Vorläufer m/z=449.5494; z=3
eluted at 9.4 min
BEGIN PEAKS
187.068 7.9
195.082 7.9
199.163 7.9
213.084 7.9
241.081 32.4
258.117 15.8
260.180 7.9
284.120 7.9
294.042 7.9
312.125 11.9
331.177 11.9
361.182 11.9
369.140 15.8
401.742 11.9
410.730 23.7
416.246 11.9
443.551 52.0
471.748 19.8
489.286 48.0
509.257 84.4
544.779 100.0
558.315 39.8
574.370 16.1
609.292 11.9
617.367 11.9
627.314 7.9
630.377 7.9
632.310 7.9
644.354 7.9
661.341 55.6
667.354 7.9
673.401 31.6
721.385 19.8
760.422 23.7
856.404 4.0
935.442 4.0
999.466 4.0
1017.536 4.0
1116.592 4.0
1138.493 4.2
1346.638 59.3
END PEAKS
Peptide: EEAGEAVGDWRK, 99%
Theoretical neutral mass: 1345.6262 Da | Mass error: +0.1 ppm | Explained intensity: 61% | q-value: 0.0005 | Order taken from the database: G4-A6, G8-D9, W10-K12
Peak identities:
b2-H2O: 241.08
y5(2+): 331.18
b4-H2O: 369.14
p-H2O(3+): 443.55
y8-H2O(2+): 471.75
y3: 489.29
y9(2+): 509.26
y10(2+): 544.78
y11(2+): 609.29
y5: 661.34
y6: 760.42
p: 1346.64

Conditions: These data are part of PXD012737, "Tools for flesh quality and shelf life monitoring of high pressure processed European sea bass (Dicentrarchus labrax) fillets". The sample under study is from Dicentrarchus labrax. Myofibrillar (Tris/DTT/SDS) or sarcoplasmic (Tris) muscle extracts, acrylamide alkylation, short-GeLC in-gel trypsin digestion, C18 cleanup; nanoLC ChromXP C18 45 min gradient, TripleTOF 5600, IDA library of pooled mixture then SWATH per pool. The sample: run type: pooled QC. The digest was prepared with trypsin. The instrument was TripleTOF 5600.